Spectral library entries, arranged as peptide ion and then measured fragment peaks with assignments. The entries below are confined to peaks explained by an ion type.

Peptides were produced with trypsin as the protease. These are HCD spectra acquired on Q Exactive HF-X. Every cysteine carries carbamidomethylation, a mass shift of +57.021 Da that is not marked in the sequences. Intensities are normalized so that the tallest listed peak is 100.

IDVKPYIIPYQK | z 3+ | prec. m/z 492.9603
[
101.073	30.1 "imm Q"
129.104	66.4 "y1-18"
136.078	11.0 "imm Y"
147.115	9.5 "y1"
229.121	14.8 "b2"
257.164	11.8 "y2-18"
258.148	19.5 "y2-17"
268.151	17.9 "y4^2"
275.175	16.5 "y2"
374.214	15.4 "internal PYI"
389.184	17.2 "internal PYQ"
438.239	17.4 "y3"
518.265	13.6 "y4-17"
535.295	100.0 "y4"
631.353	12.4 "y5-17"
648.385	12.5 "y5"
682.388	9.2 "y11^2"
716.404	20.6 "b6"
829.495	40.8 "b7"
1021.585	19.4 "y8"
]
Match probability: 0.99